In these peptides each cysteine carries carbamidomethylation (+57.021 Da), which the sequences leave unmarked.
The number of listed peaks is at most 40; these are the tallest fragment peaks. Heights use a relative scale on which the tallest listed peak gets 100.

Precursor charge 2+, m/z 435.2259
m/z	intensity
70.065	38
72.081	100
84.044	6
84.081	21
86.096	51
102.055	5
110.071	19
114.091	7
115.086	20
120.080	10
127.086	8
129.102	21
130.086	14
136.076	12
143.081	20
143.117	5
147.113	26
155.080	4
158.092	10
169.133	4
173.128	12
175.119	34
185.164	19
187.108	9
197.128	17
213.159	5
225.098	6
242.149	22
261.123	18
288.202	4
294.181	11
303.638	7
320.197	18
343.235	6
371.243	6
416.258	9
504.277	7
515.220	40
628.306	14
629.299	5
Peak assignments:
* 175.12 = y1
* 515.22 = y5
* 628.31 = y6
* 143.08 = b2
* 242.15 = b3
* 158.09 = y1-NH3
* 115.09 = a2
* 185.16 = internal-VL-CO
* 213.16 = internal-VL
* 72.08 = immonium V
* 84.04 = immonium E-H2O
* 86.10 = immonium L/I
* 102.06 = immonium E
Peptide call: AAVLGEN(-nh3)GR
Probability: 55%
Lower-ranked matches: nothing close

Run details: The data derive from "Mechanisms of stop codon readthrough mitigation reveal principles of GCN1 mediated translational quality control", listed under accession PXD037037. The study covers Caenorhabditis elegans and Homo sapiens. The proteins had been digested by trypsin. The mass spectrometer used was Q Exactive HF, with HCD as the fragmentation method.